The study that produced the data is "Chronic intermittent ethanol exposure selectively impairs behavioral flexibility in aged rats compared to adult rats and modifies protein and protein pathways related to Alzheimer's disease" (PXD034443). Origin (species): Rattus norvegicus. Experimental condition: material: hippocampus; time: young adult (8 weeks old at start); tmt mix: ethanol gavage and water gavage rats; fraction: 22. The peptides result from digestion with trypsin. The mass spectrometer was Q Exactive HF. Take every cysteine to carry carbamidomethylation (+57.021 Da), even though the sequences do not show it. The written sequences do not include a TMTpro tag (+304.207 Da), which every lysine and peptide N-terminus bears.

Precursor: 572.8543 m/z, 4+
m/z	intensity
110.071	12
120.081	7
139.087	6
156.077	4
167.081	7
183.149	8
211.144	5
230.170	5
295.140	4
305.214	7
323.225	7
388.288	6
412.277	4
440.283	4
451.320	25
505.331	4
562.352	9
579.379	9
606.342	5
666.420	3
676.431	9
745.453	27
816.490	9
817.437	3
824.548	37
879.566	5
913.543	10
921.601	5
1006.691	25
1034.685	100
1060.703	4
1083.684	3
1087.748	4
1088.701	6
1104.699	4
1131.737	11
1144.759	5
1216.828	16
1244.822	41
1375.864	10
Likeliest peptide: SKPIPIMPAS[Dehydrated]PQK, probability 90%
Formula: C87[13C]21H181N19[15N]6O25S; Calculated mass: 2287.3908 Da; Explained intensity: 80%; Bond coverage: 11 of 12; Source protein: Dynamin-1-like protein (Dnm1l, O35303); Observed mass: 2287.388 Da; Order taken from the database: S1-K2
Peak labels: 451.320: y1 +K, 579.379: y2 +Q, 676.431: y3 +P, 745.453: y4 +S[Dehydrated], 816.490: y5 +A, 913.543: y6 +P, 824.548: b2 +SK, 921.601: b3 +P, 1034.685: b4 +I, 1131.737: b5 +P, 1244.822: b6 +I, 1375.864: b7 +M, 562.352: y2-NH3, 1006.691: a4, 1216.828: a6, 139.087: internal-S[Dehydrated]P-CO, 167.081: internal-S[Dehydrated]P, 183.149: internal-PI-CO, 211.144: internal-PI, 295.140: internal-S[Dehydrated]PQ, 305.214: intact tag